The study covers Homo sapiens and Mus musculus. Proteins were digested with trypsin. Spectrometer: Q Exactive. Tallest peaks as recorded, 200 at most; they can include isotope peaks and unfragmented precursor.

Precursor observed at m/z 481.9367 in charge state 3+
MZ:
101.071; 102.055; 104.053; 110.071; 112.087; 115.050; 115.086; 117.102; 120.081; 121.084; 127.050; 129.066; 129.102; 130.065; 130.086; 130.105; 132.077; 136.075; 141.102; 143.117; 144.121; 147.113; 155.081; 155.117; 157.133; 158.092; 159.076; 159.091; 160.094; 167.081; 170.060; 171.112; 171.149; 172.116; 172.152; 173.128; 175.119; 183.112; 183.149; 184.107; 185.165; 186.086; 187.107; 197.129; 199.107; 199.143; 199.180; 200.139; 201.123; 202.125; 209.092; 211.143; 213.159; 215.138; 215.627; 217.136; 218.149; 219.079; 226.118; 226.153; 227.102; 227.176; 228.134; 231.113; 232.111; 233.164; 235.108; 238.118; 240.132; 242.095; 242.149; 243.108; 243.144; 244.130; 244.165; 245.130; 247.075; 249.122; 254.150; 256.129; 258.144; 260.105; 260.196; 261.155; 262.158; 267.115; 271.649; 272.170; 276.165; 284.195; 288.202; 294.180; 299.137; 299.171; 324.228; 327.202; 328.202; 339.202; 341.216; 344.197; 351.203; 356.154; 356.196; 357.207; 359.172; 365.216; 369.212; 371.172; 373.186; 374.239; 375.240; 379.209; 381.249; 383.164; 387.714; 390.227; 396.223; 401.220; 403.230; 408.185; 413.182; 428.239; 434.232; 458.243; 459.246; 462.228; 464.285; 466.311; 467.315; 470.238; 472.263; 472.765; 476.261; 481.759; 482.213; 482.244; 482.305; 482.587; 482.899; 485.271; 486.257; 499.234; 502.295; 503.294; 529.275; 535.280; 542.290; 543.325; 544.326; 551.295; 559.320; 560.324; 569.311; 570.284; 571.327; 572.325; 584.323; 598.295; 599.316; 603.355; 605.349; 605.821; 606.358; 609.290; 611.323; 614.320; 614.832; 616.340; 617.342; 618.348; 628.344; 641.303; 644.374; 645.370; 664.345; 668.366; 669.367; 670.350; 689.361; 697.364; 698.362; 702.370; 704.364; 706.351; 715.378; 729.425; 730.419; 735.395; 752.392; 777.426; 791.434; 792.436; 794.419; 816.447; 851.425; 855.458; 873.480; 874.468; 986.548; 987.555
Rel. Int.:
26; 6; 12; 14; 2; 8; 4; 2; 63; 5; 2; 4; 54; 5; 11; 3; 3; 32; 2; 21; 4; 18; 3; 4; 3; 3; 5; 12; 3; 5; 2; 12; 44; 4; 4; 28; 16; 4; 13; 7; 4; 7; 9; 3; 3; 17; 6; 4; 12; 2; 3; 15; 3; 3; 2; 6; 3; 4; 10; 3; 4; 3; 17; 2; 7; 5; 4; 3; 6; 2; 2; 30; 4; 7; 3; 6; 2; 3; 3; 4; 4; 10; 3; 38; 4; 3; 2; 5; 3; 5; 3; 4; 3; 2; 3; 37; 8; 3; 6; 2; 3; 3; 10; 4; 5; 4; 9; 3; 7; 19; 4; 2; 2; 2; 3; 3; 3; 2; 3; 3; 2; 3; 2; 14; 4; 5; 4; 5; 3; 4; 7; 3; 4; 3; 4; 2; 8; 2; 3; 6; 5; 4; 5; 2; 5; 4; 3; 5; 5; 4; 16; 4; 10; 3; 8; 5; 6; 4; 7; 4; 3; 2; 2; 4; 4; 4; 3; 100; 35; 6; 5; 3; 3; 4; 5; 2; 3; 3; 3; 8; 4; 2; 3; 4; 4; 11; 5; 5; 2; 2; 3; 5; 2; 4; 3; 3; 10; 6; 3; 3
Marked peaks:
ion	m/z
imm. Q	101.071
imm. M	104.053
y1-18	129.102
y1-17	130.086
y1-18 M+1	130.105
y1	147.113
a2	171.149
a2 M+1	172.152
b2	199.143
internal LGG	228.134
internal LGS-18	240.132
internal GGQ	243.108
y4-17^2+	243.144
y2-17	244.130
internal LGS	258.144
y2	261.155
y2 M+1	262.158
y5-17^2+	271.649
internal GQI	299.171
b3	327.202
b3 M+1	328.202
y3-17	357.207
internal VQM	359.172
y7^2+	365.216
internal QML	373.186
y3	374.239
y3 M+1	375.240
y9-18^2+	428.239
b4	458.243
b4 M+1	459.246
prec-17^3+	476.261
y4-17	485.271
y4	502.295
y4 M+1	503.294
y5-17	542.290
y5	559.320
y5 M+1	560.324
b5	571.327
y6-17	599.316
b6-17	611.323
y12-18^2+	614.320
y6	616.340
y6 M+1	617.342
y6 M+2	618.348
b6	628.344
y13-17^2+	664.345
b7-18	697.364
b7-18 M+1	698.362
b7	715.378
y7	729.425
y8	816.447
y9-18	855.458
y9	873.480
y10	986.548
y10 M+1	987.555
Top hit: VVQMLGSLGGQINK
Assignment confidence: 99%
Not ruled out: none
Mods: none; Formula: C62H110N18O19S; Explained intensity: 47%; Bonds covered: 12 of 13; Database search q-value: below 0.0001; From protein: DNA-dependent protein kinase catalytic subunit (PRKDC, P78527); Protein positions: 855-868; Species: Homo sapiens; Neutral mass: 1442.788 Da; Order not shown by the fragments: none